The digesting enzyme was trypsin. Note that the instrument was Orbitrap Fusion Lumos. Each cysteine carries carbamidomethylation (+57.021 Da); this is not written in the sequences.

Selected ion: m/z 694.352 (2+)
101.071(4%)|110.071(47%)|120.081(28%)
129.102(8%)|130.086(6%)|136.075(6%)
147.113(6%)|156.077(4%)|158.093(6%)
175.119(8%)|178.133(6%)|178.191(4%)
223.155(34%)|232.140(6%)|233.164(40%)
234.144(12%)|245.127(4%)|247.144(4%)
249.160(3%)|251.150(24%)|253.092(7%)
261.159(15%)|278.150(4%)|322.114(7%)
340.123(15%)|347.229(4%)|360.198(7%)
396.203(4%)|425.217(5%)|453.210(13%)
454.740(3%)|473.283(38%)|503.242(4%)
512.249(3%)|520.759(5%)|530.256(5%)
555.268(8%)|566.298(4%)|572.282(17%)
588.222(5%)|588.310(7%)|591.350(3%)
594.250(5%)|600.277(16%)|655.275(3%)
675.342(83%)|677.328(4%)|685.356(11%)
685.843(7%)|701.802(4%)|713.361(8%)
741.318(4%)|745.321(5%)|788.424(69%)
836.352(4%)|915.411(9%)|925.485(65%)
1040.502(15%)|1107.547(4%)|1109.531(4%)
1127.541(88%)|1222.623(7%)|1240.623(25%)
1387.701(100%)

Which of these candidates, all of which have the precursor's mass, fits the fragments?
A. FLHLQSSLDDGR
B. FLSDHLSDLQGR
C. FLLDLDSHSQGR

Which one? B, FLSDHLSDLQGR. Matched b and y ions stand at 5 for A, 16 for B and 6 for C.

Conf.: almost certain, 99%
What each peak is: parent = 1387.701 | y10 = 1127.541 | y6 = 675.342 | y7 = 788.424 | y8 = 925.485 | immonium H = 110.071 | a2 = 233.164 | y4 = 473.283 | internal HL-28 = 223.155 | immonium F = 120.081 | y11 = 1240.623 | internal HL = 251.150 | a5 = 572.282 | b5 = 600.277 | b2 = 261.159 | y9 = 1040.502 | internal SDH = 340.123 | internal LSDH = 453.210 | b8 = 915.411 | y1 = 175.119 | y10-18^2 = 555.268 | b6 = 713.361 | internal DH = 253.092 | y11-18 = 1222.623 | y5 = 588.310 | parent-17^2 = 685.843 | y3 = 360.198 | internal SDH-18 = 322.114 | y1-17 = 158.093 | y2 = 232.140 | y9^2 = 520.759 | immonium Q = 101.071 | y10-18 = 1109.531 | y9-17^2 = 512.249